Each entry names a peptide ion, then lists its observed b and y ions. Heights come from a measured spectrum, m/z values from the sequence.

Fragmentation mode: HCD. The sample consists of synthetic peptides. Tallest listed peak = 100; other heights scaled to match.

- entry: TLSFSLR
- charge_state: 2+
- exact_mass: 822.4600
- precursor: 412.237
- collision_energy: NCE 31
Product m/z	Height	assignment
175.119	7	y1
215.139	13	b2
288.203	1	y2
375.235	7	y3
522.303	11	y4
609.336	100	y5
722.420	4	y6

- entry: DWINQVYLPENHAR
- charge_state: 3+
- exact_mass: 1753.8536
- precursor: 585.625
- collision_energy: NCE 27
Product m/z	Height	assignment
175.119	8	y1
302.114	81	b2
362.180	36	y6^2+
415.198	10	b3
418.722	10	y7^2+
497.258	5	y4
500.254	11	y8^2+
529.241	3	b4
549.788	11	y9^2+
613.817	9	y10^2+
626.300	2	y5
657.299	7	b5
670.839	29	y11^2+
723.353	100	y6
727.381	25	y12^2+
756.367	7	b6
836.437	21	y7
919.431	2	b7
999.501	47	y8
1098.569	13	y9

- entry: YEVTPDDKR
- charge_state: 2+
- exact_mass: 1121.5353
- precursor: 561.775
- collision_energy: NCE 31
Product m/z	Height	assignment
175.119	7	y1
293.113	100	b2
303.214	38	y2
315.664	17	y5^2+
366.188	5	y6^2+
392.182	14	b3
415.722	8	y7^2+
418.241	6	y3
480.243	7	y8^2+
493.229	12	b4
630.321	80	y5
731.368	55	y6
830.437	84	y7
959.479	18	y8

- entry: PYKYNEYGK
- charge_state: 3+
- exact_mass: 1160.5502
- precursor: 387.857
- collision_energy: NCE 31
Product m/z	Height	assignment
147.113	48	y1
195.113	3	b3^2+
204.134	78	y2
261.123	19	b2
276.644	3	b4^2+
333.666	2	b5^2+
367.198	74	y3
389.218	10	b3
398.187	5	b6^2+
451.224	40	y7^2+
479.719	4	b7^2+
496.240	25	y4
532.756	35	y8^2+
552.282	24	b4
610.283	28	y5
666.325	3	b5
773.346	100	y6
795.367	5	b6
901.441	17	y7

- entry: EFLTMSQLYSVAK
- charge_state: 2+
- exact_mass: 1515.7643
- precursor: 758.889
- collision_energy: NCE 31
Product m/z	Height	assignment
147.113	9	y1
218.150	20	y2
277.118	77	b2
317.218	9	y3
390.202	14	b3
404.250	34	y4
491.250	3	b4
567.314	30	y5
680.398	20	y6
808.456	16	y7
895.488	100	y8
1026.529	66	y9
1127.577	87	y10
1240.661	30	y11

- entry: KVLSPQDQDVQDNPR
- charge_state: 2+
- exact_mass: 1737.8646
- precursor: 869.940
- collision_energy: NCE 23
Product m/z	Height	assignment
228.171	5	b2
272.172	22	y2
341.255	29	b3
386.215	90	y3
428.287	59	b4
501.242	19	y4
629.300	21	y5
653.398	6	b6
656.300	78	y11^2+
699.816	30	y12^2+
728.369	46	y6
756.358	51	y13^2+
768.425	78	b7
805.892	27	y14^2+
843.396	6	y7
971.454	56	y8
1011.511	35	b9
1086.481	14	y9
1110.579	8	b10
1311.592	100	y11
1353.664	46	b12
1398.624	48	y12
1467.707	5	b13
1511.708	5	y13

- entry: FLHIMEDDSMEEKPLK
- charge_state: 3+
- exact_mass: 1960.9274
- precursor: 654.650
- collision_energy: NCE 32
Product m/z	Height	assignment
147.113	44	y1
243.176	2	y4^2+
260.197	11	y2
261.160	6	b2
307.697	2	y5^2+
357.250	100	y3
372.219	5	y6^2+
386.197	4	b6^2+
398.219	98	b3
437.739	20	y7^2+
443.710	6	b7^2+
481.255	18	y8^2+
485.345	31	y4
501.223	9	b8^2+
511.303	33	b4
538.768	7	y9^2+
544.740	7	b9^2+
596.282	6	y10^2+
614.387	38	y5
642.343	17	b5
660.803	10	y11^2+
726.323	23	y12^2+
743.430	79	y6
771.386	14	b6
782.865	16	y13^2+
851.395	19	y14^2+
874.470	28	y7
886.413	13	b7
907.937	1	y15^2+
961.502	13	y8
1001.440	23	b8
1076.529	7	y9
1088.472	27	b9
1191.556	8	y10
1219.512	3	b10
1320.599	9	y11
1348.555	4	b11
1451.639	8	y12
1477.597	3	b12

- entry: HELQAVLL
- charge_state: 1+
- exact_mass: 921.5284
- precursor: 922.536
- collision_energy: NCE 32
Product m/z	Height	assignment
245.186	3	y2
267.109	100	b2
380.193	42	b3
508.251	48	b4
579.289	86	b5
678.357	75	b6
791.441	25	b7

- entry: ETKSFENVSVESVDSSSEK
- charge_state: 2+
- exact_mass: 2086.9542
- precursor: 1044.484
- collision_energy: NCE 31
Product m/z	Height	assignment
147.113	20	y1
276.155	13	y2
363.187	16	y3
446.225	23	b4
450.219	24	y4
537.251	60	y5
577.265	15	y11^2+
652.278	38	y6
722.336	17	b6
751.347	24	y7
838.379	55	y8
929.439	28	y17^2+
935.447	17	b8
967.421	40	y9
1022.479	11	b9
1066.490	27	y10
1153.522	100	y11
1252.590	22	y12
1366.633	30	y13
1495.676	17	y14
1642.744	16	y15
1729.776	20	y16

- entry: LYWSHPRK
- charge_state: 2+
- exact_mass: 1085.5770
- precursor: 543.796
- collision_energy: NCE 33
Product m/z	Height	assignment
147.113	10	y1
269.166	6	y4^2+
277.155	16	b2
312.682	3	y5^2+
400.267	35	y3
405.722	33	y6^2+
463.234	4	b3
487.254	29	y7^2+
537.326	24	y4
550.266	4	b4
624.358	65	y5
810.437	100	y6
973.500	17	y7

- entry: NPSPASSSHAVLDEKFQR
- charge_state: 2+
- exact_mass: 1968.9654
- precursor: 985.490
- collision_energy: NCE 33
Product m/z	Height	assignment
175.119	17	y1
212.103	74	b2
299.135	22	b3
450.246	6	y3
578.341	20	y4
707.383	57	y5
708.865	6	y12^2+
752.381	7	y13^2+
822.410	19	y6
836.426	100	y15^2+
879.942	46	y16^2+
928.469	46	y17^2+
935.495	43	y7
1034.563	35	y8
1105.600	37	y9
1242.659	17	y10
1329.691	20	y11
1416.723	9	y12
1503.755	6	y13
1671.845	20	y15

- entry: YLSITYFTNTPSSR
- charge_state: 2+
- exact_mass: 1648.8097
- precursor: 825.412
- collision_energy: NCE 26
Product m/z	Height	assignment
175.119	4	y1
262.151	2	y2
277.155	41	b2
349.183	2	y3
364.187	32	b3
446.236	33	y4
477.271	3	b4
536.757	1	y9^2+
547.283	13	y5
578.318	7	b5
587.280	4	y10^2+
643.822	2	y11^2+
661.326	17	y6
687.338	4	y12^2+
741.382	3	b6
762.374	50	y7
909.442	71	y8
1072.506	68	y9
1173.553	100	y10
1204.589	4	b10
1286.638	14	y11
1373.670	50	y12

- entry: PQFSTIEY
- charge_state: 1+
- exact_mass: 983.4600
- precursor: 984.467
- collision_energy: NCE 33
Product m/z	Height	assignment
226.119	100	b2
311.124	2	y2
373.187	51	b3
460.219	19	b4
525.255	24	y4
561.267	13	b5
674.351	5	b6
803.393	4	b7